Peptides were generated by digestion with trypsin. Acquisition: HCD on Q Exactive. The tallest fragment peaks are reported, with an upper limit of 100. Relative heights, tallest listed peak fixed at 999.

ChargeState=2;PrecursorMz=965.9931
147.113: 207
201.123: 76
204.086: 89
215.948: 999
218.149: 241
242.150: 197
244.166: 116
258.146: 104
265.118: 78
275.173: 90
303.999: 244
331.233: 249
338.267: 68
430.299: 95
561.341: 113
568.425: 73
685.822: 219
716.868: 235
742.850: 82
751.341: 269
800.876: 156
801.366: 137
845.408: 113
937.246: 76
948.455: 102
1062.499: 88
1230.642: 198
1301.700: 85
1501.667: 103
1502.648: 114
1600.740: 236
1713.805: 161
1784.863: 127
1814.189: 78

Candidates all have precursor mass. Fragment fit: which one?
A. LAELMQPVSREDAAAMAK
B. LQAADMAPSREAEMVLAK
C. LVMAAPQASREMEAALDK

The answer is LQAADMAPSREAEMVLAK, option B.

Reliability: 0.99
Peak identities: 147.113 [y1], 201.123 [y2-NH3], 218.149 [y2], 242.150 [b2], 331.233 [y3], 430.299 [y4], 561.341 [y5], 685.822 [b13^2+], 716.868 [y13^2+], 751.341 [b14^2+], 800.876 [b15^2+], 845.408 [y16^2+], 1230.642 [y11], 1301.700 [y12], 1501.667 [b14], 1600.740 [b15], 1713.805 [b16], 1784.863 [b17]